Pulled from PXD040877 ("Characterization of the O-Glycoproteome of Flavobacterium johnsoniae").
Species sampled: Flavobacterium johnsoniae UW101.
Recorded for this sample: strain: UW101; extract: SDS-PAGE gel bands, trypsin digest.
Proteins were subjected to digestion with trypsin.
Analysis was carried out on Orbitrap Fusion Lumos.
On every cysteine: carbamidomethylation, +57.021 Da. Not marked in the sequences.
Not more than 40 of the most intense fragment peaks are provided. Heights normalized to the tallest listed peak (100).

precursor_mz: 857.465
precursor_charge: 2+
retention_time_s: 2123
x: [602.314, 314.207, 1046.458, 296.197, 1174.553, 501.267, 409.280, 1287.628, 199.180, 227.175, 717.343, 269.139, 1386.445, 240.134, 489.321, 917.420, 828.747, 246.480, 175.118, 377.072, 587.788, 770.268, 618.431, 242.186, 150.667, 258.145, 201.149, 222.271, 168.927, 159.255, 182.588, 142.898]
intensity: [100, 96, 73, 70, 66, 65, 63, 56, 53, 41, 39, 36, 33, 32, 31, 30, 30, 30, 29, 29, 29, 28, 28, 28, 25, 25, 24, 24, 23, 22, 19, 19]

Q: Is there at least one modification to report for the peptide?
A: No modification to report.

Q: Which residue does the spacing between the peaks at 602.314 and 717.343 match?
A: They sit 115.029 apart, and that matches aspartate (D) (residue mass 115.027).

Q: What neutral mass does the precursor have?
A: From (m/z − 1.00728) × 2 we get 1712.915 Da.

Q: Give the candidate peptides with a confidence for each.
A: {"LLSILKEAEDTPQEK": "99%"}

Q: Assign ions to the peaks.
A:
  199.180 a2+
  227.175 b2+
  242.186 int LK
  258.145 y2-H2O+
  296.197 b3-H2O+
  314.207 b3+
  409.280 b4-H2O+
  501.267 y4+
  587.788 y10++
  602.314 y5+
  717.343 y6+
  917.420 y8+
  1046.458 y9+
  1174.553 y10+
  1287.628 y11+

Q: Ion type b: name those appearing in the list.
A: b2 and b3.

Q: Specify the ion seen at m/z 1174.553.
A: m/z 1174.553 is assigned as y10+, that is, the last 10 residues (KEAEDTPQEK), charge 1+.